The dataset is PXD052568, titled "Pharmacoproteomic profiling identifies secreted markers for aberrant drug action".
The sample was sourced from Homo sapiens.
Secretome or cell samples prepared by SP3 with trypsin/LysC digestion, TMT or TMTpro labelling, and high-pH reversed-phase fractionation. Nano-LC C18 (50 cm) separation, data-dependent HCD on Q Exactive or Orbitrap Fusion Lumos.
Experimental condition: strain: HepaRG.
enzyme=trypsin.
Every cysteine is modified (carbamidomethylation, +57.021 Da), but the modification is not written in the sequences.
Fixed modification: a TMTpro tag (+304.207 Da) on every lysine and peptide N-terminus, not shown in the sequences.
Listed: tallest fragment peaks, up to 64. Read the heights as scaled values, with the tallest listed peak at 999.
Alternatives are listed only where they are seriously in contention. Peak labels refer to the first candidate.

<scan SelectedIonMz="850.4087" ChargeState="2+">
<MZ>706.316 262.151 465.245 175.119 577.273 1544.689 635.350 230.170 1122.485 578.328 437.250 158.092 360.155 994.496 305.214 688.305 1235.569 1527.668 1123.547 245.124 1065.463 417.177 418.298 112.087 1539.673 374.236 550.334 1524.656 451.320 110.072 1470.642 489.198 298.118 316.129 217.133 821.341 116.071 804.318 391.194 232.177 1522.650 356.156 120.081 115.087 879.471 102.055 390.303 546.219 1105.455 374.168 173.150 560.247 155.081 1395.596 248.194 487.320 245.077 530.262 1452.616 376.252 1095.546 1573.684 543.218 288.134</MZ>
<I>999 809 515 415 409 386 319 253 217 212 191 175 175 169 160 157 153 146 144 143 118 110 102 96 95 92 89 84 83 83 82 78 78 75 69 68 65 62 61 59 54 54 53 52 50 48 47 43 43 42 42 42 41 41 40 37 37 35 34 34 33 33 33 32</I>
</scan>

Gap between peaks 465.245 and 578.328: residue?
Peak-to-peak difference 113.083; matches leucine or isoleucine (L/I), residue mass 113.084.

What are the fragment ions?
175.119 is y1 +R, 262.151 is y2 +S, 391.194 is y3 +E, 577.273 is y4 +W, 706.316 is y5 +E, 821.341 is y6 +D, 1065.463 is y8 +PF, 1122.485 is y9 +G, 1235.569 is y10 +L, 465.245 is b1 +C, 578.328 is b2 +L, 635.350 is b3 +G, 879.471 is b5 +PF, 994.496 is b6 +D, 1123.547 is b7 +E, 158.092 is y1-NH3, 245.124 is y2-NH3, 374.168 is y3-NH3, 560.247 is y4-NH3, 688.305 is y5-H2O, 804.318 is y6-NH3, 1105.455 is y9-NH3, 437.250 is a1, 550.334 is a2, 1095.546 is a7, 155.081 is internal GP, 245.077 is internal DE, 288.134 is internal EW-CO, 298.118 is internal EW-H2O, 316.129 is internal EW, 360.155 is internal PFD, 417.177 is internal GPFD, 489.198 is internal PFDE, 102.055 is Imm-E, 112.087 is Imm-R-NH3, 120.081 is Imm-F, 305.214 is intact tag

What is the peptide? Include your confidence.
CLGPFDEWESR
Probability: 99%

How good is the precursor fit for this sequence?
The error is +1.9 ppm, given a calculated m/z of 850.4071.

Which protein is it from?
Glycogen debranching enzyme (AGL, P35573), residues 136 to 146.

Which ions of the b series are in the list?
b1, b2, b3, b5, b6 and b7.